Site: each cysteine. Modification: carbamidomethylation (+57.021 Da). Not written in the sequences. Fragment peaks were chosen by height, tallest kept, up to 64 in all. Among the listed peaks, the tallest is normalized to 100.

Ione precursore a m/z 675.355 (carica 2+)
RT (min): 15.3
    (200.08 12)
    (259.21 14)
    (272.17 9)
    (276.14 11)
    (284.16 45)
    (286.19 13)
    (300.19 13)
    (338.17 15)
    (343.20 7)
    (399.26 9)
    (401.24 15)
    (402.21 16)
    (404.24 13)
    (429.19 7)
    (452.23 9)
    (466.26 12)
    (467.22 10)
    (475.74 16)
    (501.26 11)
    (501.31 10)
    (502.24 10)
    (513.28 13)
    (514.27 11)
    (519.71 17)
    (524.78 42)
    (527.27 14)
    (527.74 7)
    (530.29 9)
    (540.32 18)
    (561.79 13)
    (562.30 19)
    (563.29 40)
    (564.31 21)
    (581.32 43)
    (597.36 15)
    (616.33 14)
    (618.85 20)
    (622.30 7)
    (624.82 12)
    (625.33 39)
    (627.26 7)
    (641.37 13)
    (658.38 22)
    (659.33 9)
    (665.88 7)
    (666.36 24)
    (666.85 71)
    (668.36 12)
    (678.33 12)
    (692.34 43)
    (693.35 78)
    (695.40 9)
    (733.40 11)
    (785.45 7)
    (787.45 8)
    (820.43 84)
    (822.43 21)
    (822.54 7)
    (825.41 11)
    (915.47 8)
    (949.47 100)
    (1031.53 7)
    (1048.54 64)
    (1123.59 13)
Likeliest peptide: TSIVEKEQYPR - very strong
Modified residues: none
Chemical formula: C59H96N16O20
Share of listed intensity explained: 50%
Residues the ladder does not order: T1-S2, P10-R11
Fragment ions:
y2	272.17
b3-H2O	284.16
internal SIV	300.19
b4	401.24
y6-NH3++	402.21
y8++	524.78
y4	563.29
y9++	581.32
y10-NH3++	616.33
b6	658.38
precursor-H2O++	666.36
precursor-NH3++	666.85
y5	692.34
y6	820.43
b8	915.47
y7	949.47
y8	1048.54

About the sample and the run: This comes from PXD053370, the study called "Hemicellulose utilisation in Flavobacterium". The biological material was derived from Flavobacterium sp. F52. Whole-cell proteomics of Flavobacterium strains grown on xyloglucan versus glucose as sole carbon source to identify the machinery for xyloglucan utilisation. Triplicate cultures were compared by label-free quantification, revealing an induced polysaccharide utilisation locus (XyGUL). Sample details: strain: DSM2064 (UW101); material: whole cells; medium: minimal A medium with xyloglucan. The proteins underwent trypsin digestion. Source instrument: Orbitrap Fusion.